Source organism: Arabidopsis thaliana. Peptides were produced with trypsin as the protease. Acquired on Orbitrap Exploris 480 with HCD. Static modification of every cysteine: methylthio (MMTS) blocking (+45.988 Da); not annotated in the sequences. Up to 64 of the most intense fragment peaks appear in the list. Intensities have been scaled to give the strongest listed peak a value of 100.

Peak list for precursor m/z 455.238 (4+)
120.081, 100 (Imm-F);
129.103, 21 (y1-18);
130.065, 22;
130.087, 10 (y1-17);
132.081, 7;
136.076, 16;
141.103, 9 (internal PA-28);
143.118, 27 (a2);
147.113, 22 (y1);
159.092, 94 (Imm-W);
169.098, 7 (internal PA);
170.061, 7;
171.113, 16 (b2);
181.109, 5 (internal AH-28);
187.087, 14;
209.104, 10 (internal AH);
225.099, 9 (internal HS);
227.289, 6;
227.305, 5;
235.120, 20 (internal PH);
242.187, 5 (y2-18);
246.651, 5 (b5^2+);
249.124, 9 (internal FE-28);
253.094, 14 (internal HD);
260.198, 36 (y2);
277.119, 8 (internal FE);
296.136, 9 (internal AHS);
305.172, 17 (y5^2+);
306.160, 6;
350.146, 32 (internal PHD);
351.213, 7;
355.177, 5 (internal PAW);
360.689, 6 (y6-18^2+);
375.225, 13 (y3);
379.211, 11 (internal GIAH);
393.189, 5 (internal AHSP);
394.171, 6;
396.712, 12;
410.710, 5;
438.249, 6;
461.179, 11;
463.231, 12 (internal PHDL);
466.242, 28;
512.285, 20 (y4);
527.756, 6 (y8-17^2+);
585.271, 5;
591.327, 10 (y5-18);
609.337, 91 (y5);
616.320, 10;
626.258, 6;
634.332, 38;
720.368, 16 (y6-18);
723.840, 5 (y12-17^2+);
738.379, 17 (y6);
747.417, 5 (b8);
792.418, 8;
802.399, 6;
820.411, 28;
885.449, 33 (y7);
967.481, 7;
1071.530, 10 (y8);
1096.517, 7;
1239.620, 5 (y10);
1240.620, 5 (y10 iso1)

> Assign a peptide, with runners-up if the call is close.
IGIAHSPAWFEPHDLK (confidence 99%)

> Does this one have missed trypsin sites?
No, none.

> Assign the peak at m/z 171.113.
Identity of m/z 171.113: b2 - the first 2 residues (IG), charge 1+.

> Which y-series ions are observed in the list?
y1, y2, y3, y4, y5, y6, y7, y8 and y10.

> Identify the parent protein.
Beta-glucosidase 21 (BGLU21, Q9C525), residues 268 to 283; the same sequence is also encoded elsewhere (other genes: 4).